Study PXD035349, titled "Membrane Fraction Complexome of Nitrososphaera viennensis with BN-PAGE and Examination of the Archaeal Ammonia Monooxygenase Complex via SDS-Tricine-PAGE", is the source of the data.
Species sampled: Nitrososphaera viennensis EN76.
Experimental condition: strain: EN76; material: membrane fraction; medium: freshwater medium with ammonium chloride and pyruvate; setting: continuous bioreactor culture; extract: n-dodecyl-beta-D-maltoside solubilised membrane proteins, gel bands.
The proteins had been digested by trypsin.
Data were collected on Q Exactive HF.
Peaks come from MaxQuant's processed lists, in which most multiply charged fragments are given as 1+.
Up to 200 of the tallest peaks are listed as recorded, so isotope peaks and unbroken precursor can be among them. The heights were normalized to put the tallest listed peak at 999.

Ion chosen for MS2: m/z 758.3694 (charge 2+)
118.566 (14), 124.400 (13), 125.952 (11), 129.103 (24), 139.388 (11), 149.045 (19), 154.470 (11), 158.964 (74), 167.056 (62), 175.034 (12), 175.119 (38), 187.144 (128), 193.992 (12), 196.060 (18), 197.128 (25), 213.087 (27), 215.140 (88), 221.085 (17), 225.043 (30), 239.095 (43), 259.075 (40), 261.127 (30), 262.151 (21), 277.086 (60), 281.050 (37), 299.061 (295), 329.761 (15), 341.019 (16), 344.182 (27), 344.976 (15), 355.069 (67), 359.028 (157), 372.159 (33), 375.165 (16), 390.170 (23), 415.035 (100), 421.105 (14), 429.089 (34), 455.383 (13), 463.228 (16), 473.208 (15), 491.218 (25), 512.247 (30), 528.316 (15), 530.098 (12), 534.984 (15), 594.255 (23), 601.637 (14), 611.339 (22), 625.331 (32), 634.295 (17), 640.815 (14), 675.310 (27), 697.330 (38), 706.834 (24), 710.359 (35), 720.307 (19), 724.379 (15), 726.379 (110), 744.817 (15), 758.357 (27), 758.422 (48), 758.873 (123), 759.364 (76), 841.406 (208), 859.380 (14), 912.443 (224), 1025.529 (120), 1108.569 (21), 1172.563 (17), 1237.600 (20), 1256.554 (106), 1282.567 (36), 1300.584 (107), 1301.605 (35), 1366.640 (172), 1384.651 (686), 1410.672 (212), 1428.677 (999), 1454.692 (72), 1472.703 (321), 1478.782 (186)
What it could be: {"TIEM(+15.99)LAN(+0.98)TISYSR": "99%"}
Mods: oxidation on M4 and deamidation on N7 | Calculated mass: 1514.7287 Da | Share of listed intensity explained: 20% | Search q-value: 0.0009 | Protein: A-type ATP synthase subunit I (atpI, A0A060HN12) | Residues: 607-619 | Organism: Nitrososphaera viennensis | Measured neutral mass: 1514.724 Da | Stretches of unproven order: T1-I2, S10-Y11
Assignments:
175.12  y1
262.15  y2
512.25  y4
625.33  y5
726.38  y6
841.41  y7
912.44  y8
1025.53  y9
1172.56  y10
1301.61  y11
215.14  b2
344.18  b3
491.22  b4
1108.57  y10-CH4SO
1237.60  y11-CH4SO
197.13  b2-H2O
473.21  b4-H2O
611.34  b6-CH4SO
187.14  a2